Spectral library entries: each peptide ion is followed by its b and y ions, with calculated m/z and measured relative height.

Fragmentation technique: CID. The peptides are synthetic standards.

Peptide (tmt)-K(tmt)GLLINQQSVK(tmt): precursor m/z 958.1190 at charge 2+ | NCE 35
- 376.276; 73 [y1]
- 409.750; 2 [y5 2+]
- 475.344; 21 [y2]
- 492.355; 4 [b5 2+]
- 549.376; 4 [b6 2+]
- 562.376; 39 [y3]
- 587.428; 59 [b1]
- 613.405; 5 [b7 2+]
- 636.398; 1 [y9 2+]
- 644.450; 21 [b2]
- 664.909; 1 [y10 2+]
- 677.435; 19 [b8 2+]
- 690.435; 22 [y4]
- 720.951; 13 [b9 2+]
- 757.534; 50 [b3]
- 770.485; 21 [b10 2+]
- 818.493; 15 [y5]
- 870.618; 100 [b4]
- 932.536; 78 [y6]
- 983.702; 56 [b5]
- 1045.620; 42 [y7]
- 1097.745; 36 [b6]
- 1158.704; 45 [y8]
- 1225.803; 31 [b7]
- 1271.788; 9 [y9]
- 1328.810; 96 [y10]
- 1353.862; 45 [b8]
- 1440.894; 31 [b9]
- 1539.962; 74 [b10]

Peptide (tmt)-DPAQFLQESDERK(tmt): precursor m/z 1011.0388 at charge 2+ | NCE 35
- 345.197; 4 [b1]
- 376.276; 2 [y1]
- 532.377; 3 [y2]
- 641.346; 3 [b4]
- 661.419; 17 [y3]
- 754.899; 1 [y10 2+]
- 788.414; 2 [b5]
- 823.405; 2 [b12 2+]
- 838.944; 100 [y12 2+]
- 863.478; 3 [y5]
- 901.498; 2 [b6]
- 992.521; 1 [y6]
- 1120.580; 1 [y7]
- 1158.599; 2 [b8]
- 1233.664; 2 [y8]
- 1360.658; 9 [b10]
- 1380.732; 2 [y9]
- 1489.701; 1 [b11]
- 1676.880; 6 [y12]

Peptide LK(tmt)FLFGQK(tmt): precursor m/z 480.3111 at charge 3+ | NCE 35
- 252.671; 11 [y2 2+]
- 281.182; 9 [y3 2+]
- 309.712; 7 [b3 2+]
- 354.716; 53 [y4 2+]
- 366.254; 33 [b4 2+]
- 376.276; 54 [y1]
- 411.258; 14 [y5 2+]
- 439.789; 86 [b5 2+]
- 468.299; 39 [b6 2+]
- 504.334; 28 [y2]
- 532.329; 31 [b7 2+]
- 561.356; 100 [y3]
- 618.418; 46 [b3]
- 708.424; 59 [y4]
- 731.502; 38 [b4]
- 878.570; 5 [b5]
- 935.592; 2 [b6]

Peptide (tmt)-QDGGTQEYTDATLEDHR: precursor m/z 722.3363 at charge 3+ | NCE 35
- 312.178; 60 [y2]
- 335.169; 20 [y5 2+]
- 358.229; 13 [b1]
- 385.693; 20 [y6 2+]
- 421.212; 33 [y7 2+]
- 427.205; 20 [y3]
- 473.256; 73 [b2]
- 478.725; 13 [y8 2+]
- 529.249; 27 [y9 2+]
- 530.277; 27 [b3]
- 556.247; 67 [y4]
- 587.299; 40 [b4]
- 610.781; 27 [y10 2+]
- 669.331; 100 [y5]
- 675.302; 27 [y11 2+]
- 688.346; 100 [b5]
- 739.331; 20 [y12 2+]
- 770.379; 73 [y6]
- 789.855; 20 [y13 2+]
- 816.405; 53 [b6]
- 818.366; 7 [y14 2+]
- 841.416; 33 [y7]
- 846.877; 20 [y15 2+]
- 904.390; 20 [y16 2+]
- 945.448; 100 [b7]
- 956.443; 53 [y8]
- 995.945; 60 [b16 2+]
- 1057.491; 40 [y9]
- 1108.511; 33 [b8]
- 1209.558; 7 [b9]
- 1220.554; 13 [y10]
- 1324.585; 13 [b10]